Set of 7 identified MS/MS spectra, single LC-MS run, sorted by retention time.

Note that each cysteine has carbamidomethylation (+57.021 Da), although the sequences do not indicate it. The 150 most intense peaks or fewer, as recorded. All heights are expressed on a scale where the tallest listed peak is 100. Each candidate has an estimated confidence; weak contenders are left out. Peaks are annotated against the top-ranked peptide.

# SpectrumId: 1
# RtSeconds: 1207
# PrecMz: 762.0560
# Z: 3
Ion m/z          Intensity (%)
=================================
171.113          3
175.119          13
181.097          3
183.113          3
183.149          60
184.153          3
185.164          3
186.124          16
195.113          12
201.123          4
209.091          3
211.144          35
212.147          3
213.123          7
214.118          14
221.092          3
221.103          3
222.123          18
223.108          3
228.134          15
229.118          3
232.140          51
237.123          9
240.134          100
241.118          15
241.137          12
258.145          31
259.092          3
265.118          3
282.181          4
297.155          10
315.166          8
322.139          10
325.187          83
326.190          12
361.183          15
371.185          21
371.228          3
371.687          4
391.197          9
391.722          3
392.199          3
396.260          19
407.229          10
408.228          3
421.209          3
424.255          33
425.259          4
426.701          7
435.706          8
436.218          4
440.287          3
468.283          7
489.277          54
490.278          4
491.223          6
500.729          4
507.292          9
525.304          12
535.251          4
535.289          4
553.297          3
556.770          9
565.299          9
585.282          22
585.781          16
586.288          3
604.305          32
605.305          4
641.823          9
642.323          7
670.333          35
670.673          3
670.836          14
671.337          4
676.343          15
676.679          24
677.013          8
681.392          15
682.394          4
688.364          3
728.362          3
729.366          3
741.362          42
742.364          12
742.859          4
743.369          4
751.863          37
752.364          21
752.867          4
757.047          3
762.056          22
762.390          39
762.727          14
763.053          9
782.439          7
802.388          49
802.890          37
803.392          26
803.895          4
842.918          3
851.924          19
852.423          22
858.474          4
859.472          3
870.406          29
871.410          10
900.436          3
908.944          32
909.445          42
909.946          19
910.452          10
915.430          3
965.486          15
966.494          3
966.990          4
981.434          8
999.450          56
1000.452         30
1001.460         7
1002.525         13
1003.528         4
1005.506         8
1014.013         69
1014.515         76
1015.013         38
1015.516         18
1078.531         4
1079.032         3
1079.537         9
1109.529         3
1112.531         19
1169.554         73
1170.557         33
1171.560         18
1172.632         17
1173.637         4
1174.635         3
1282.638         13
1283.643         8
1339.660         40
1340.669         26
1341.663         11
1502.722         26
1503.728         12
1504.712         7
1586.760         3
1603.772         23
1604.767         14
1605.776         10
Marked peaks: y1 (175.119) | y2 (232.140) | y3 (361.183) | y3++ (181.097) | y4 (489.277) | y5 (604.305) | y6 (741.362) | y6++ (371.185) | y7 (870.406) | y7++ (435.706) | y8 (999.450) | y9 (1112.531) | y9++ (556.770) | y10 (1169.554) | y10++ (585.282) | y11 (1282.638) | y11++ (641.823) | y12 (1339.660) | y12++ (670.333) | y13 (1502.722) | y13++ (751.863) | y14 (1603.772) | y14++ (802.388) | y15++ (851.924) | y16++ (908.944) | y17++ (965.486) | y18++ (1014.013) | y18+++ (676.343) | y19++ (1078.531) | b2 (258.145) | b4 (468.283) | b6 (681.392) | b7 (782.439) | b7++ (391.722) | b9 (1002.525) | b11 (1172.632) | y7-H2O++ (426.701) | y8-H2O (981.434) | y8-H2O++ (491.223) | y15-H2O++ (842.918) | y16-NH3++ (900.436) | y18-NH3++ (1005.506) | b2-H2O (240.134) | b2-NH3 (241.118) | b5-NH3 (565.299) | a4 (440.287) | parent+++ (762.056) | int GI (171.113) | int VT-H2O (183.113) | int PL-CO (183.149) | int NV-CO (186.124) | int VT (201.123) | int PL (211.144) | int NV (214.118) | int YG (221.092) | int LN (228.134) | int TY-CO (237.123) | int EE (259.092) | int TY (265.118) | int NVT-H2O (297.155) | int NVT (315.166) | int TYG (322.139) | int PLN (325.187) | int YGIG (391.197) | int VTYG (421.209) | int PLNV (424.255) | int PLNVT (525.304) | int PLNVTY (688.364) | int PL-CO 13C (184.153) | int PL 13C (212.147) | b2-H2O 13C (241.137) | int PLN 13C (326.190) | y6++ 13C (371.687) | int YGIG 13C (392.199) | int PLNV 13C (425.259) | y4 13C (490.278) | y10++ 13C (585.781) | y10++ 13C2 (586.288) | y5 13C (605.305) | y11++ 13C (642.323) | y12++ 13C (670.836) | y12++ 13C2 (671.337) | y18+++ 13C (676.679) | y18+++ 13C2 (677.013) | b6 13C (682.394) | y6 13C (742.364) | y6 13C2 (743.369) | y13++ 13C (752.364) | y13++ 13C2 (752.867) | parent+++ 13C (762.390) | parent+++ 13C2 (762.727) | y14++ 13C (802.890) | y14++ 13C2 (803.392) | y14++ 13C3 (803.895) | y15++ 13C (852.423) | y7 13C (871.410) | y16++ 13C (909.445) | y16++ 13C2 (909.946) | y16++ 13C3 (910.452) | y8 13C (1000.452) | y8 13C2 (1001.460) | b9 13C (1003.528) | y18++ 13C (1014.515) | y18++ 13C2 (1015.013) | y18++ 13C3 (1015.516) | y19++ 13C (1079.032) | y10 13C (1170.557) | y10 13C2 (1171.560) | b11 13C (1173.637) | b11 13C2 (1174.635) | y11 13C (1283.643) | y12 13C (1340.669) | y12 13C2 (1341.663) | y13 13C (1503.728) | y14 13C (1604.767) | y14 13C2 (1605.776)
Peptide matches: {"KEPLNVTYGIGIEEHDKEGR": "99%"}
Modifications: none
Chemical formula: C99H158N28O34

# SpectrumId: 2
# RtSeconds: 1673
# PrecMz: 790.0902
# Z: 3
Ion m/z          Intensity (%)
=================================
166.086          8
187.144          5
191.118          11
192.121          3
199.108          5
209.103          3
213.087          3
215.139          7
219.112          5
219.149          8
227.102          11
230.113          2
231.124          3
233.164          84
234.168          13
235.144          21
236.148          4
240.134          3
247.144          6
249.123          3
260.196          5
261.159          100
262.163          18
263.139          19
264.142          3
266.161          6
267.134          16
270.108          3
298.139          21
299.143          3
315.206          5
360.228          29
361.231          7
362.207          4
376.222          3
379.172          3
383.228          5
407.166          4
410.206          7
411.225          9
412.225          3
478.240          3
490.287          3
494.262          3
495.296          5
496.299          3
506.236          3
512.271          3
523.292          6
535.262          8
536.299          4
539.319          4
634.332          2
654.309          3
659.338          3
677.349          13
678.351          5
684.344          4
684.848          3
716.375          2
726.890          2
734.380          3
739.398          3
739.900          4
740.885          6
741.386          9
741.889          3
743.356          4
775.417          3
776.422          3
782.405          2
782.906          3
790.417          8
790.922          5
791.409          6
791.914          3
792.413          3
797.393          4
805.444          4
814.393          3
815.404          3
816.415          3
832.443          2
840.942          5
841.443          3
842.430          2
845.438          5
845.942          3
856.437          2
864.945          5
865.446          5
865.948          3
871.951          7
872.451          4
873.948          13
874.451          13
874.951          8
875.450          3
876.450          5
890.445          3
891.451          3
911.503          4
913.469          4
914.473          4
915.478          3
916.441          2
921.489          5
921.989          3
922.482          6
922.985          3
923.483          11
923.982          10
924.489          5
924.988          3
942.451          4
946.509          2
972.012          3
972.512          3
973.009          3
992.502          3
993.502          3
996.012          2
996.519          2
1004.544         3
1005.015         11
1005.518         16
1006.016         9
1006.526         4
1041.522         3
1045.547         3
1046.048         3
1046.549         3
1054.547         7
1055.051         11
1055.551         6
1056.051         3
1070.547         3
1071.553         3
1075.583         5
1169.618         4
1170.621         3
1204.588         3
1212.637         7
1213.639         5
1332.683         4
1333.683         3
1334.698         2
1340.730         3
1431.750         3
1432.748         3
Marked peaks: y1 (166.086) | y2 (267.134) | y6 (677.349) | y7 (805.444) | y9 (1004.544) | y10 (1075.583) | y11 (1212.637) | y12 (1340.730) | y13++ (739.398) | y15++ (845.438) | y16++ (873.948) | y17++ (923.483) | y18++ (1005.015) | y19++ (1054.547) | b2 (261.159) | b3 (360.228) | b4 (523.292) | b14++ (782.405) | y2-H2O (249.123) | y3-H2O (362.207) | y6-H2O (659.338) | y9-NH3++ (494.262) | y16-H2O++ (864.945) | y18-H2O++ (996.012) | y19-H2O++ (1045.547) | a2 (233.164) | a4 (495.296) | int LT-CO (187.144) | int PE-CO (199.108) | int HA (209.103) | int PD (213.087) | int LT (215.139) | int FV-CO (219.149) | int PE (227.102) | int VY-CO (235.144) | int FV (247.144) | int VY (263.139) | int HK (266.161) | int GPD (270.108) | int PEA (298.139) | int GPDH (407.166) | int FVY (410.206) | int PEAL (411.225) | int PDHK (478.240) | int PEALT (512.271) | a2 13C (234.168) | int VY-CO 13C (236.148) | b2 13C (262.163) | int VY 13C (264.142) | int PEA 13C (299.143) | b3 13C (361.231) | int PEAL 13C (412.225) | a4 13C (496.299) | y6 13C (678.351) | y13++ 13C (739.900) | b14++ 13C (782.906) | y15++ 13C (845.942) | y16-H2O++ 13C (865.446) | y16-H2O++ 13C2 (865.948) | y16++ 13C (874.451) | y16++ 13C2 (874.951) | y16++ 13C3 (875.450) | y17++ 13C (923.982) | y17++ 13C2 (924.489) | y17++ 13C3 (924.988) | y18-H2O++ 13C (996.519) | y18++ 13C (1005.518) | y18++ 13C2 (1006.016) | y18++ 13C3 (1006.526) | y19-H2O++ 13C (1046.048) | y19-H2O++ 13C2 (1046.549) | y19++ 13C (1055.051) | y19++ 13C2 (1055.551) | y19++ 13C3 (1056.051) | y11 13C (1213.639)
Peptide matches: {"LFVYVGPDHKHAAQKPEALTF": "99%"}
Modifications: none
Chemical formula: C112H166N28O29
From protein: Large ribosomal subunit protein uL13 (rplM, C7G8L1)

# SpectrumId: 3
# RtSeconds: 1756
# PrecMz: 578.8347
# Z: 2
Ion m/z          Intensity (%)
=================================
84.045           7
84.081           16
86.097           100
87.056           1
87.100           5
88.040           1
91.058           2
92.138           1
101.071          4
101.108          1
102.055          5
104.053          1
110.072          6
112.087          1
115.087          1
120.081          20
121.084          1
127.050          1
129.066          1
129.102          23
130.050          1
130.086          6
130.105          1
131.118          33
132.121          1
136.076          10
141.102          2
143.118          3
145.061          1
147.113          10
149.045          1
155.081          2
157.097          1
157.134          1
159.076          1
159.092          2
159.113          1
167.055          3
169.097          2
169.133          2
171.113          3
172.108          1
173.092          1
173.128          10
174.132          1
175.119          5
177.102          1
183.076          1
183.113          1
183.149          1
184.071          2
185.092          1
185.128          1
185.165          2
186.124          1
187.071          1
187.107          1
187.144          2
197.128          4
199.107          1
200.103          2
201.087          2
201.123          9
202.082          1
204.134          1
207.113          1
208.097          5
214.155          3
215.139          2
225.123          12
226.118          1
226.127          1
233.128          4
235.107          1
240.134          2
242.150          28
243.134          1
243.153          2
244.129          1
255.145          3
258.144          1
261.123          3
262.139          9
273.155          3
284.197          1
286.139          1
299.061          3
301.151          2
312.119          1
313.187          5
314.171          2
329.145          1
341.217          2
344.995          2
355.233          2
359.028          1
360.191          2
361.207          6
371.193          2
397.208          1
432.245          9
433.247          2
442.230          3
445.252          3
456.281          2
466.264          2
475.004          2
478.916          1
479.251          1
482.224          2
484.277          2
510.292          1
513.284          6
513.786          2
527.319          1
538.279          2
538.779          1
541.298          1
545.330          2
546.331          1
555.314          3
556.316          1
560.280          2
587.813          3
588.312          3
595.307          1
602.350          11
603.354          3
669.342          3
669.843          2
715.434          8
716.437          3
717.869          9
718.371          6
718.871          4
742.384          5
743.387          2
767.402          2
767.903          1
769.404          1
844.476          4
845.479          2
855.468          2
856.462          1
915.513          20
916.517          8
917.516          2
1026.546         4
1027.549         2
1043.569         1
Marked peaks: y1 (147.113) | y2 (262.139) | y3 (361.207) | y4 (432.245) | y5 (545.330) | y6 (602.350) | y7 (715.434) | y8 (844.476) | y9 (915.513) | y10 (1043.569) | b2 (242.150) | b3 (313.187) | b4 (442.230) | b5 (555.314) | y1-H2O (129.102) | y1-NH3 (130.086) | y2-H2O (244.129) | y5-H2O (527.319) | y10-NH3 (1026.546) | y10-H2O++ (513.284) | b2-NH3 (225.123) | b6-NH3 (595.307) | a2 (214.155) | int LG-CO (143.118) | int LA-CO (157.134) | int LG (171.113) | int QA-CO (172.108) | int AE-CO (173.092) | int AE-H2O (183.076) | int LA (185.128) | int QA (200.103) | int AE (201.087) | int EL-CO (215.139) | int EL (243.134) | int LGL (284.197) | int AVD (286.139) | int AEL (314.171) | int QAE (329.145) | int GLAV (341.217) | int LGLA (355.233) | int AELG (371.193) | immonium E-H2O (84.045) | immonium K-NH3 (84.081) | immonium L/I (86.097) | immonium D (88.040) | immonium Q (101.071) | immonium K (101.108) | immonium E (102.055) | immonium L/I 13C (87.100) | y1-H2O 13C (130.105) | b2-NH3 13C (226.127) | b2 13C (243.153) | y4 13C (433.247) | y10-H2O++ 13C (513.786) | y5 13C (546.331) | b5 13C (556.316) | y6 13C (603.354) | y7 13C (716.437) | y8 13C (845.479) | y9 13C (916.517) | y9 13C2 (917.516) | y10-NH3 13C (1027.549)
Peptide matches: {"LQAELGLAVDK": "99%"}
Modifications: none
Chemical formula: C51H89N13O17
From protein: Glycogen synthase (glgA_2, A0AAQ2UBS0)

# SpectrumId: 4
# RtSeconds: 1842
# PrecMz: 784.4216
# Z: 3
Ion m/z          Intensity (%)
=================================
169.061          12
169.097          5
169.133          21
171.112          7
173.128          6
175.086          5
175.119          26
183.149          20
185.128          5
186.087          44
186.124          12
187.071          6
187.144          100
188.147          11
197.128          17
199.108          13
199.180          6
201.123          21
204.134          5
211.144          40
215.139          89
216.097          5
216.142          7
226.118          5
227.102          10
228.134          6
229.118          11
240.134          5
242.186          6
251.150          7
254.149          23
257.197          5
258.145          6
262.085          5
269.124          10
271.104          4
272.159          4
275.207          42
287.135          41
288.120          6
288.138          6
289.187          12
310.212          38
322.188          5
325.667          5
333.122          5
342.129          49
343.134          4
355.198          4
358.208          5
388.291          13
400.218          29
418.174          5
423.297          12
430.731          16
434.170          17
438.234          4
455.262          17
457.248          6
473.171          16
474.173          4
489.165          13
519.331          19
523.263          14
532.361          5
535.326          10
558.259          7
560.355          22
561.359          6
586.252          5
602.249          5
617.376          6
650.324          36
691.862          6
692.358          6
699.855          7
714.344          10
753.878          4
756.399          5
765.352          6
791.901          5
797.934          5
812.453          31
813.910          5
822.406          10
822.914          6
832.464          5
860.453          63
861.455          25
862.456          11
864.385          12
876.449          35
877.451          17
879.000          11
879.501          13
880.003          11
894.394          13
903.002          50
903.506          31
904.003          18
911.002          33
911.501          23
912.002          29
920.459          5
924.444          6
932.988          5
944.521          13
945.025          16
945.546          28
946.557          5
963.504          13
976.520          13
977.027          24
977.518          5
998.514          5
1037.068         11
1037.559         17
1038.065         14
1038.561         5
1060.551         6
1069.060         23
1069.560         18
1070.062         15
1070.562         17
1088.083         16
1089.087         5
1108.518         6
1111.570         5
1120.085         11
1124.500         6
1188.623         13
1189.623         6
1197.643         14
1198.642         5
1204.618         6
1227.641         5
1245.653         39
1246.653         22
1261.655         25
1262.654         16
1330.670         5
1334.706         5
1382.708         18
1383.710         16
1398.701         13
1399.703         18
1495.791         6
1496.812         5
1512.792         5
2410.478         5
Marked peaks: y2 (275.207) | y3 (388.291) | y4 (519.331) | y7 (860.453) | y7++ (430.731) | y11 (1188.623) | y12 (1245.653) | y13 (1382.708) | y13++ (691.862) | y14 (1495.791) | y15++ (797.934) | y17++ (903.002) | y18++ (976.520) | y20++ (1069.060) | b2 (215.139) | b3 (272.159) | b4 (400.218) | y2-H2O (257.197) | y12-H2O (1227.641) | y18-CH4SO++ (944.521) | y20-NH3++ (1060.551) | b2-H2O (197.128) | b3-H2O (254.149) | a2 (187.144) | int GGT (216.097) | int TGQ-H2O (269.124) | int TGQ (287.135) | int PLV (310.212) | int GQM[Oxidation] (333.122) | int PED (342.129) | int PLVL (423.297) | int TGQM[Oxidation] (434.170) | int M[Oxidation]PLV (457.248) | int PEDM (473.171) | int PLVLH (560.355) | int PEDMI (586.252) | int PLVLHG (617.376) | int PEDMIK (714.344) | a2 13C (188.147) | b2 13C (216.142) | int TGQ 13C (288.138) | int PED 13C (343.134) | int PEDM 13C (474.173) | int PLVLH 13C (561.359) | y13++ 13C (692.358) | y7 13C (861.455) | y7 13C2 (862.456) | y17++ 13C (903.506) | y17++ 13C2 (904.003) | y18-CH4SO++ 13C (945.025) | y18++ 13C (977.027) | y20++ 13C (1069.560) | y20++ 13C2 (1070.062) | y20++ 13C3 (1070.562) | y11 13C (1189.623) | y12 13C (1246.653) | y13 13C (1383.710)
Peptide matches: {"LTGQM[Oxidation]PLVLHGGTGIPEDMIKK": "99%"}
Modifications: oxidation on M5
Chemical formula: C103H175N27O31S2
From protein: Fructose-1,6-bisphosphate aldolase, class II (fba, C7G5D8)

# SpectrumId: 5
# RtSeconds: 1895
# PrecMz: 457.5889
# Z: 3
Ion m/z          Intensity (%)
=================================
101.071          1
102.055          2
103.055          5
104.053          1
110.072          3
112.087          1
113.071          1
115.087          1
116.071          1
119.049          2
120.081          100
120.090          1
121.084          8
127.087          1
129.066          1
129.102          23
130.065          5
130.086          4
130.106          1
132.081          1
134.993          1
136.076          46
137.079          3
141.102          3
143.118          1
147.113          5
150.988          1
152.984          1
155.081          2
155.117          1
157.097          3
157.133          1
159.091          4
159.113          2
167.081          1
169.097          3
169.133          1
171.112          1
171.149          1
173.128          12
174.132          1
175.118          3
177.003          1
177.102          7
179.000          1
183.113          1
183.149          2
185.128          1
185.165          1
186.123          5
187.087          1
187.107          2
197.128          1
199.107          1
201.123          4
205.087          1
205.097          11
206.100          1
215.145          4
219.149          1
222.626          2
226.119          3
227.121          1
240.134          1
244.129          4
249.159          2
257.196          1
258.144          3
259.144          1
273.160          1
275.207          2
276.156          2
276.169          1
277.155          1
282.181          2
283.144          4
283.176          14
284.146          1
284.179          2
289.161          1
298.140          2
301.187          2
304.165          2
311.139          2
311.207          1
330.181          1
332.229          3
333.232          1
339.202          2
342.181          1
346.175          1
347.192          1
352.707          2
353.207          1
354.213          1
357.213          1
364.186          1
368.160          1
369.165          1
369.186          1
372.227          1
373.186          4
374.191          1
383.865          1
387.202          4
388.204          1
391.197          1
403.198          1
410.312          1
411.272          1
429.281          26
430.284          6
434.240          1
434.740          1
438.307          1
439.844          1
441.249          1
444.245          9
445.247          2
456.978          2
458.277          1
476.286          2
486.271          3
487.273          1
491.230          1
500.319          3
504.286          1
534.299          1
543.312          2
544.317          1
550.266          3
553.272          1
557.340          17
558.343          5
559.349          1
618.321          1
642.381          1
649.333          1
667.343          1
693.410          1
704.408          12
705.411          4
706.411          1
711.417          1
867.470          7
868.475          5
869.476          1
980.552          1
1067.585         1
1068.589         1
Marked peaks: y1 (147.113) | y2 (275.207) | y3 (332.229) | y4 (429.281) | y4++ (215.145) | y5 (500.319) | y6 (557.340) | y7 (704.408) | y7++ (352.707) | y8 (867.470) | y8++ (434.240) | y9 (980.552) | y10 (1067.585) | y10++ (534.299) | b2 (205.097) | b3 (304.165) | b4 (391.197) | b5 (504.286) | b6 (667.343) | y1-H2O (129.102) | y1-NH3 (130.086) | y2-H2O (257.196) | y4-H2O (411.272) | b2-H2O (187.087) | b4-H2O (373.186) | b5-H2O (486.271) | b6-H2O (649.333) | a2 (177.102) | a3 (276.169) | a5 (476.286) | int GA-CO (101.071) | int PG-CO (127.087) | int GA (129.066) | int AP-CO (141.102) | int PG (155.081) | int GV (157.097) | int VS-CO (159.113) | int AP (169.097) | int SI-CO (173.128) | int SI-H2O (183.113) | int GK (186.123) | int VS (187.107) | int SI (201.123) | int GAP (226.119) | int GVS (244.129) | int IY-CO (249.159) | int IY (277.155) | int YF-CO (283.144) | int PGK (283.176) | int YF (311.139) | int SIY-H2O (346.175) | int APGK (354.213) | int GVSI (357.213) | int SIY (364.186) | int YFG (368.160) | immonium F (120.081) | immonium Y (136.076) | immonium F 13C (121.084) | y1-H2O 13C (130.106) | immonium Y 13C (137.079) | int SI-CO 13C (174.132) | b2 13C (206.100) | int GAP 13C (227.121) | int YF-CO 13C (284.146) | int PGK 13C (284.179) | y3 13C (333.232) | y7++ 13C (353.207) | int YFG 13C (369.165) | b4-H2O 13C (374.191) | y4 13C (430.284) | y8++ 13C (434.740) | b5-H2O 13C (487.273) | y6 13C (558.343) | y6 13C2 (559.349) | y7 13C (705.411) | y7 13C2 (706.411) | y8 13C (868.475) | y8 13C2 (869.476) | y10 13C (1068.589)
Peptide matches: {"FGVSIYFGAPGKK": "99%"}
Modifications: none
Chemical formula: C67H99N15O16

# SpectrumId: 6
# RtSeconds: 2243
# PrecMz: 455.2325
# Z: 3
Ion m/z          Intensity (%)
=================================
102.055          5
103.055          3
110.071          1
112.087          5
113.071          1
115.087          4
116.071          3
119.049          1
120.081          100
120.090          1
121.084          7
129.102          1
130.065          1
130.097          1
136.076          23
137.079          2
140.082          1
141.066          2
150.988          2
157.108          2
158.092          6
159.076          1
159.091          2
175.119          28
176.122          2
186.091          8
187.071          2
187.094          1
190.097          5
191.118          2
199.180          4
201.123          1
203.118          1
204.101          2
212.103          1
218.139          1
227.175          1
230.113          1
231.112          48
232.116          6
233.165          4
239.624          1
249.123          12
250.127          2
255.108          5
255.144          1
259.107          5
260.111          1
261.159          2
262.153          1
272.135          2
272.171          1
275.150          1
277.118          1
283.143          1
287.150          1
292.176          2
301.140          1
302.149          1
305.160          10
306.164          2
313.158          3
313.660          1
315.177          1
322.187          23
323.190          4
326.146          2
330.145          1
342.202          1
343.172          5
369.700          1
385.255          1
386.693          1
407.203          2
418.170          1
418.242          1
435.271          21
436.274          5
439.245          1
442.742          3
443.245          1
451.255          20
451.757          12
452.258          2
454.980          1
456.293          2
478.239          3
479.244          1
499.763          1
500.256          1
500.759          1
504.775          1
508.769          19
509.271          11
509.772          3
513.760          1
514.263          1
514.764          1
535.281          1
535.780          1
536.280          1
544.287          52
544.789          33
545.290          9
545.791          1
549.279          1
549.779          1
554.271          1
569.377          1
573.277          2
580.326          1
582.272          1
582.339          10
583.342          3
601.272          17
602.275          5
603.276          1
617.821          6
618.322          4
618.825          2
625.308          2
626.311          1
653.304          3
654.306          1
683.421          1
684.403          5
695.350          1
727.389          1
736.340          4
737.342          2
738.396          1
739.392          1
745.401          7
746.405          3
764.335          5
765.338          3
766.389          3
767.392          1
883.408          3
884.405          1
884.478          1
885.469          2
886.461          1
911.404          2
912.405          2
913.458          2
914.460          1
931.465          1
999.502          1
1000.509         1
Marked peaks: y1 (175.119) | y2 (322.187) | y3 (435.271) | y3++ (218.139) | y4 (582.339) | y5 (745.401) | y6++ (451.255) | y7++ (508.769) | y8++ (544.287) | y9++ (617.821) | b2 (277.118) | y1-H2O (157.108) | y1-NH3 (158.092) | y2-NH3 (305.160) | y3-NH3 (418.242) | y6-NH3 (884.478) | y6-NH3++ (442.742) | y7-NH3 (999.502) | y7-H2O++ (499.763) | y7-NH3++ (500.256) | y8-H2O++ (535.281) | y8-NH3++ (535.780) | b2-H2O (259.107) | b3-H2O (330.145) | b5-H2O (601.272) | b5-H2O++ (301.140) | b6-H2O (764.335) | b7-H2O (911.404) | a1 (102.055) | a2 (249.123) | int AD-CO (159.076) | int AD (187.071) | int FI-CO (233.165) | int FI (261.159) | int DR (272.135) | int ADR (343.172) | int RYFI (580.326) | immonium R-NH3 (112.087) | immonium F (120.081) | immonium Y (136.076) | immonium F 13C (121.084) | immonium Y 13C (137.079) | y1 13C (176.122) | a2 13C (250.127) | b2-H2O 13C (260.111) | y2-NH3 13C (306.164) | y2 13C (323.190) | y3 13C (436.274) | y6-NH3++ 13C (443.245) | y6++ 13C (451.757) | y6++ 13C2 (452.258) | y7-NH3++ 13C (500.759) | y7++ 13C (509.271) | y7++ 13C2 (509.772) | y8-NH3++ 13C (536.280) | y8++ 13C (544.789) | y8++ 13C2 (545.290) | y8++ 13C3 (545.791) | y4 13C (583.342) | b5-H2O 13C (602.275) | b5-H2O 13C2 (603.276) | y9++ 13C (618.322) | y9++ 13C2 (618.825) | y5 13C (746.405) | b6-H2O 13C (765.338) | b7-H2O 13C (912.405) | y7-NH3 13C (1000.509)
Peptide matches: {"EFADRYFIFR": "99%"}
Modifications: none
Chemical formula: C66H90N16O16
From protein: dTDP-4-dehydrorhamnose reductase (rfbD, C7G9K2)

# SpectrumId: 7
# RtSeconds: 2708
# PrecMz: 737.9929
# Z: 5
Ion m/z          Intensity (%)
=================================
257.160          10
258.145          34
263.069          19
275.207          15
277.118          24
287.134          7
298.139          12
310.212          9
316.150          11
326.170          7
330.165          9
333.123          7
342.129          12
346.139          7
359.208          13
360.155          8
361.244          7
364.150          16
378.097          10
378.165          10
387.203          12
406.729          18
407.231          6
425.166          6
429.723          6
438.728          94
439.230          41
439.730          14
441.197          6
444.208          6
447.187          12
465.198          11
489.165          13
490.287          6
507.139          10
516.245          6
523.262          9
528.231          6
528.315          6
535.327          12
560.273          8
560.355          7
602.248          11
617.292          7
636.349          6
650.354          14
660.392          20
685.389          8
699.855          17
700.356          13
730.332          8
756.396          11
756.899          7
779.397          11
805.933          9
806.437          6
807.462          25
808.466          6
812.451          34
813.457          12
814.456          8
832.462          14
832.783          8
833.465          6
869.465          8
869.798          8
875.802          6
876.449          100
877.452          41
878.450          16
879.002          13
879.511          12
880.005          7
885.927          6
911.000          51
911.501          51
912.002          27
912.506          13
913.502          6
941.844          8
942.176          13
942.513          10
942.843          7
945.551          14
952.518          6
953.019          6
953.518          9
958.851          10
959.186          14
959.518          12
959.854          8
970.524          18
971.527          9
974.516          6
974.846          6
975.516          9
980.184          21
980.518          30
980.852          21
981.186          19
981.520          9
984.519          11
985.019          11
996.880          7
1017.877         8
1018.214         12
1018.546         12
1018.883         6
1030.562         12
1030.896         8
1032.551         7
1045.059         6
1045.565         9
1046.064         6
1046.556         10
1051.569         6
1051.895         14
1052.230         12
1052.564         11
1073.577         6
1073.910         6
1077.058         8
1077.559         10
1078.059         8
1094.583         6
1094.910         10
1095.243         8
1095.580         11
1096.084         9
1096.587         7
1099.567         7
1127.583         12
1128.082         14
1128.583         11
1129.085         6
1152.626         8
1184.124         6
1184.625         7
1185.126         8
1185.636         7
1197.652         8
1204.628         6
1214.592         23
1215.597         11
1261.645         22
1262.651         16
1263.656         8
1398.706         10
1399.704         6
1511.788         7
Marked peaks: y2 (275.207) | y4 (535.327) | y5 (650.354) | y6 (779.397) | y7 (876.449) | y7++ (438.728) | y9 (1046.556) | y11 (1204.628) | y12 (1261.645) | y13 (1398.706) | y13++ (699.855) | y14 (1511.788) | y14++ (756.396) | y15++ (805.933) | y17++ (911.000) | y18++ (984.519) | y20++ (1077.058) | y21++ (1127.583) | y22++ (1184.124) | y26+++ (941.844) | y27+++ (980.184) | y28+++ (1017.877) | y29+++ (1051.569) | y30+++ (1094.583) | b3 (258.145) | y7-CH4SO (812.451) | y7-CH4SO++ (406.729) | y7-H2O++ (429.723) | y12-CH4SO (1197.652) | y17-CH4SO++ (879.002) | y18-CH4SO++ (952.518) | y20-CH4SO++ (1045.059) | y21-CH4SO++ (1095.580) | b4-H2O (387.203) | b5-H2O (516.245) | b6-H2O (617.292) | int QK (257.160) | int DM[Oxidation] (263.069) | int FE (277.118) | int TGQ (287.134) | int LDS-H2O (298.139) | int PLV (310.212) | int LDS (316.150) | int TLD (330.165) | int GQM[Oxidation] (333.123) | int PED (342.129) | int SFE-H2O (346.139) | int FET-H2O (360.155) | int SFE (364.150) | int FET (378.165) | int DSIQ (444.208) | int SFET (465.198) | int PEDM[Oxidation] (489.165) | int PLVLH (560.355) | int PEDM[Oxidation]I (602.248) | y7-CH4SO++ 13C (407.231) | y7++ 13C (439.230) | y7++ 13C2 (439.730) | y13++ 13C (700.356) | y14++ 13C (756.899) | y15++ 13C (806.437) | y7-CH4SO 13C (813.457) | y7-CH4SO 13C2 (814.456) | y7 13C (877.452) | y7 13C2 (878.450) | y17-CH4SO++ 13C (879.511) | y17-CH4SO++ 13C2 (880.005) | y17++ 13C (911.501) | y17++ 13C2 (912.002) | y17++ 13C3 (912.506) | y26+++ 13C (942.176) | y26+++ 13C2 (942.513) | y26+++ 13C3 (942.843) | y18-CH4SO++ 13C (953.019) | y18-CH4SO++ 13C2 (953.518) | y27+++ 13C (980.518) | y27+++ 13C2 (980.852) | y27+++ 13C3 (981.186) | y18++ 13C (985.019) | y28+++ 13C (1018.214) | y28+++ 13C2 (1018.546) | y28+++ 13C3 (1018.883) | y20-CH4SO++ 13C (1045.565) | y20-CH4SO++ 13C2 (1046.064) | y29+++ 13C (1051.895) | y29+++ 13C2 (1052.230) | y29+++ 13C3 (1052.564) | y20++ 13C (1077.559) | y20++ 13C2 (1078.059) | y30+++ 13C (1094.910) | y30+++ 13C2 (1095.243) | y21-CH4SO++ 13C (1096.084) | y21-CH4SO++ 13C2 (1096.587) | y21++ 13C (1128.082) | y21++ 13C2 (1128.583) | y21++ 13C3 (1129.085) | y22++ 13C (1184.625) | y22++ 13C2 (1185.126) | y22++ 13C3 (1185.636) | y12 13C (1262.651) | y12 13C2 (1263.656) | y13 13C (1399.704)
Peptide matches: {"GLSFETLDSIQKLTGQM[Oxidation]PLVLHGGTGIPEDM[Oxidation]IKK": "99%"}
Modifications: oxidation on M17 and oxidation on M31
Chemical formula: C162H269N41O52S2
From protein: Fructose-1,6-bisphosphate aldolase, class II (fba, C7G5D8)

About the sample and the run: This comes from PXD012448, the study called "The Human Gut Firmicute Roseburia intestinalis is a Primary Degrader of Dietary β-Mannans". In terms of species, the sample is from Roseburia intestinalis L1-82. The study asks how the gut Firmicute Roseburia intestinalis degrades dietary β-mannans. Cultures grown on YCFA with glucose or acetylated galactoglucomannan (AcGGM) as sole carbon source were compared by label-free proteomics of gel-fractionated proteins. The sample: strain: L1-82; genome: PRJNA30005; medium: YCFA with 0.5% glucose; time: mid-exponential phase. The protein sample was treated with trypsin for digestion. These are HCD spectra acquired on Q Exactive.